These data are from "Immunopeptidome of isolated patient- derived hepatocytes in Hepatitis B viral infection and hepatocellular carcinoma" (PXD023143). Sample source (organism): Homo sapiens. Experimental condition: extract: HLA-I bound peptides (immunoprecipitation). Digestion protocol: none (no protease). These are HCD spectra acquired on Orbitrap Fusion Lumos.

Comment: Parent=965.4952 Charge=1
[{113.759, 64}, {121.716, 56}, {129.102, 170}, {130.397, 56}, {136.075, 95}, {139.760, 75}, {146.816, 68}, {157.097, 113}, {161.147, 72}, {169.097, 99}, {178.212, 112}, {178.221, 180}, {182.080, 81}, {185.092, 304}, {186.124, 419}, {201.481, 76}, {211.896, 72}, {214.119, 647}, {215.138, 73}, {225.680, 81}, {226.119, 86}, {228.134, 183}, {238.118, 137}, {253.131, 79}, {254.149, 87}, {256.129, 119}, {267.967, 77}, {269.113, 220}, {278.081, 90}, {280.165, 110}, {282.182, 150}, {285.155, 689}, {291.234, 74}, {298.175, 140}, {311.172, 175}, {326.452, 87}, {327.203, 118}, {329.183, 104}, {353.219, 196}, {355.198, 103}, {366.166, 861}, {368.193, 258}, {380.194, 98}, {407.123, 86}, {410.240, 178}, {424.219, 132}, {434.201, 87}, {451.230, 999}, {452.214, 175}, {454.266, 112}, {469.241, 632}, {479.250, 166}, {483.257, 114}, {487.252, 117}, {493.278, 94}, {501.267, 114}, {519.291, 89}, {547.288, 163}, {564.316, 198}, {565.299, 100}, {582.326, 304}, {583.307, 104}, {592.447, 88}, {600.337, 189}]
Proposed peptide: NVATTLPSY, high, 99%
Modified residues: none
Molecular formula: C43H68N10O15
Calculated mass: 964.4866 Da
Mass error: +1.4 ppm
Matched intensity: 48%
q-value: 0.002
From protein: NEDD4 family-interacting protein 1 (NDFIP1, Q9BT67)
Position in protein: 68-76
Taxon: Homo sapiens
Observed mass: 964.488 Da
Assignments:
y3: 366.166
b3: 285.155
b2: 214.119
b5-18: 469.241
a2: 186.124
PS internal: 185.092
b6-18: 582.326
b4-18: 368.193
y2: 269.113
b6: 600.337
y4: 479.250
LPS internal: 298.175
b5: 487.252
PS-28 internal: 157.097
LPS-18 internal: 280.165
b6-17: 583.307
imm. Y: 136.075
y1: 182.080
TL internal: 215.138